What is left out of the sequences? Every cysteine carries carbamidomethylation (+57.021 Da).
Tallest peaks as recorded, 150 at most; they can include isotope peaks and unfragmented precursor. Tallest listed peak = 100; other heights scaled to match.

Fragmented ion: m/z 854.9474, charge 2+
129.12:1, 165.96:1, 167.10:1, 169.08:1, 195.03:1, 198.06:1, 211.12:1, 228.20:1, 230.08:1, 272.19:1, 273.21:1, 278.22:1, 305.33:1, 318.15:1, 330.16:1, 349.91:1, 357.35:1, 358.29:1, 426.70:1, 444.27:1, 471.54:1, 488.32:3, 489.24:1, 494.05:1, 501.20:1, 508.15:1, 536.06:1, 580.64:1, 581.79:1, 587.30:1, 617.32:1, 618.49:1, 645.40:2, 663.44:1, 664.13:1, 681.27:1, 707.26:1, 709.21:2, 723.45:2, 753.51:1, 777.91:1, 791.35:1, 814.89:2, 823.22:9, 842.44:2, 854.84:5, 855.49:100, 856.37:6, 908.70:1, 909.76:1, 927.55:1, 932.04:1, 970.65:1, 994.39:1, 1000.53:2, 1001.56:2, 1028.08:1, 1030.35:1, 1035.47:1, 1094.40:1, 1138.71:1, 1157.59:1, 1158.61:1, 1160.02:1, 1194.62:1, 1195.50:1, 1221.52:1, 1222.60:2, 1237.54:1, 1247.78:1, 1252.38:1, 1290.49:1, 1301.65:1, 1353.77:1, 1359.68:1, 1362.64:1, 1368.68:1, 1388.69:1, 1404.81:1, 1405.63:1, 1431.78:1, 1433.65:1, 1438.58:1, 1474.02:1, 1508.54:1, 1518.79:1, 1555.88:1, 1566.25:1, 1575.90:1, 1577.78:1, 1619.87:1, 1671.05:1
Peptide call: (ac)-VMGNAGHPSSLKPIMK - 0.40; anything else - 0.60
Observed mass: 1707.880 Da
Assigned peaks:
- y2, 278.22
- y4, 488.32
- y9, 1000.53
- y9^2, 501.20
- y11, 1194.62
- b2, 273.21
- b3, 330.16
- b4, 444.27
- b7, 709.21
- b12, 1221.52
- b14, 1431.78
- y1-H2O, 129.12
- y13-NH3, 1362.64
- b13-NH3, 1301.65
- a7, 681.27
- y4+i, 489.24
- y9+i, 1001.56
- y11+i, 1195.50

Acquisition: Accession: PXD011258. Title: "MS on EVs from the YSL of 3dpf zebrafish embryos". The sample originates from Danio rerio. Sample conditions: material: extracellular vesicles. Digest: trypsin. Note that the data were acquired on LTQ Orbitrap with HCD fragmentation. Fragment masses are of low resolution, good to about 0.5 m/z.